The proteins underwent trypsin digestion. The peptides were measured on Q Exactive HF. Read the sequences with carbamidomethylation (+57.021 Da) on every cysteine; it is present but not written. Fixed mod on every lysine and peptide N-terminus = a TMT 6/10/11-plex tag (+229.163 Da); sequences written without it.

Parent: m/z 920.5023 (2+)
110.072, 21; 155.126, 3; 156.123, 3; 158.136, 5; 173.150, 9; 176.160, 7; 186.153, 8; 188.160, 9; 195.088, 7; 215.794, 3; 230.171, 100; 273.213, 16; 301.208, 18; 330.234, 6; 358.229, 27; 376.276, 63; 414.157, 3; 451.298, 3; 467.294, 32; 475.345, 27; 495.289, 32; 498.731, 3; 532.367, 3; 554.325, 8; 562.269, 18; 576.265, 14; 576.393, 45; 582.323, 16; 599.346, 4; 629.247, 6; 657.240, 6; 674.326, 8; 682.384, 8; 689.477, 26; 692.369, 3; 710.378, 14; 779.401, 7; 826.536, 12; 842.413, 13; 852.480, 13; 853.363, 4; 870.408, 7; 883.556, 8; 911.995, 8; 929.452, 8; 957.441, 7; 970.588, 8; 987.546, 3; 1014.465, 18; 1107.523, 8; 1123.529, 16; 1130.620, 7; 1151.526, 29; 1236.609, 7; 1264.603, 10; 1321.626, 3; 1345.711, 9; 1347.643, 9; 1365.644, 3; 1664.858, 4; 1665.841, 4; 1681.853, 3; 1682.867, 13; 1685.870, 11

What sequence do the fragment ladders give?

Precursor m/z 920.5023, charge 2+, neutral mass 1838.990 Da.

Series: y; read from: C-terminus; start: water plus a proton (19.018):
y1 376.276: +357.258 = K(+229.16)
y2 475.345: +99.069 = V
y3 576.393: +101.048 = T
y4 689.477: +113.084 = L/I
y5 826.536: +137.059 = H
y6 883.556: +57.020 = G
y7 970.588: +87.032 = S
y8 1130.620: +160.032 = C(+57.02)
y10 1345.711: +215.091 = possibly N + T, or Q + S
MH+ exceeds the last y ion by 494.29, corresponding to possibly H + Q, after taking off the terminal +229.16

From the N-terminus, the b series, with one proton (1.007) as its origin:
b1 301.208: +300.201 = A with the terminal +229.16
b2 358.229: +57.021 = G
b3 495.289: +137.060 = H
b4 582.323: +87.034 = S
b5 710.378: +128.055 = Q
b6 870.408: +160.030 = C(+57.02)
b7 957.441: +87.033 = S
b8 1014.465: +57.024 = G
b9 1151.526: +137.061 = H
b10 1264.603: +113.077 = L/I
b11 1365.644: +101.041 = T
Last b ion to whole peptide (MH+, less water): 456.34 = possibly K(+229.16) + V

With a calculated mass of 1838.983 Da, AGHSQCSGHLTVK is the matched peptide. Note that the steps do not separate L from I.

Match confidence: 0.99
Peak annotations:
ion	m/z
imm. H	110.072
int(GH)	195.088
tag ion	230.171
a1	273.213
b1	301.208
a2	330.234
b2	358.229
y1	376.276
a3	467.294
y2	475.345
b3	495.289
b8-H2O 2+	498.731
a4	554.325
b9 2+	576.265
y3	576.393
b4	582.323
b11-H2O 2+	674.326
a5	682.384
y4	689.477
b5-H2O	692.369
b5	710.378
y5	826.536
a6	842.413
b6	870.408
y6	883.556
a7	929.452
b7	957.441
y7	970.588
b8	1014.465
a9	1123.529
y8	1130.620
b9	1151.526
a10	1236.609
b10	1264.603
y10	1345.711
b11-H2O	1347.643
b11	1365.644